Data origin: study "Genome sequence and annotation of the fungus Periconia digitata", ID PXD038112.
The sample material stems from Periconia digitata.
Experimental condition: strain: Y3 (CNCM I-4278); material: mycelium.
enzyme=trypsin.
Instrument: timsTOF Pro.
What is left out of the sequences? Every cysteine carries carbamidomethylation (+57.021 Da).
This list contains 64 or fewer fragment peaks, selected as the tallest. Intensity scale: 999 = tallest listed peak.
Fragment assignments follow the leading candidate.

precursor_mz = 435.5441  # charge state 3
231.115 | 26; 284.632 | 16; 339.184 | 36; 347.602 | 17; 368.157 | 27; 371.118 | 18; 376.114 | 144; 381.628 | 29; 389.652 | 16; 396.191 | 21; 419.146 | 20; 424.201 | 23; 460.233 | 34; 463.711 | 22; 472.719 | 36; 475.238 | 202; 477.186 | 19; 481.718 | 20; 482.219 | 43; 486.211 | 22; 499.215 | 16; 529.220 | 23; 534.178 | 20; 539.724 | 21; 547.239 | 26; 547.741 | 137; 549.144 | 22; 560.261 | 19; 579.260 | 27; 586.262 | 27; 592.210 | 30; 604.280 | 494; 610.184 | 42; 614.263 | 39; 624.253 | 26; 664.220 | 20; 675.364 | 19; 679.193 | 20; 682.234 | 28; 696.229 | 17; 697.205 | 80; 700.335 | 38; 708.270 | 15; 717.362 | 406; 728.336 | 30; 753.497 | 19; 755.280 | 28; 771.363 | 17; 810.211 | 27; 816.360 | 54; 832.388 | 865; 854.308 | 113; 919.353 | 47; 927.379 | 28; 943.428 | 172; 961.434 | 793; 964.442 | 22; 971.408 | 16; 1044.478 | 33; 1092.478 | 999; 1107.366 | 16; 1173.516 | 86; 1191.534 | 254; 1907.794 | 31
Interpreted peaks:
475.238	y3
604.280	y4
717.362	y5
832.388	y6
961.434	y7
1092.478	y8
1191.534	y9
700.335	y5-NH3
943.428	y7-H2O
231.115	internal-VM
376.114	internal-MED
Best hit: LVMEDIEHYR (prob. 99%)
Mods: none
Formula: C57H89N15O18S
Theoretical neutral mass: 1303.6231 Da
Precursor mass error: -9.6 ppm
Matched intensity: 73%
Backbone bonds with an ion: 7 of 9
Protein: Septin-type G domain-containing protein (PDIGIT_LOCUS3122, A0A9W4U9E9)
Residues: 181-190
Species: Periconia digitata
Measured neutral mass: 1303.610 Da
Residues the ladder does not order: H8-R10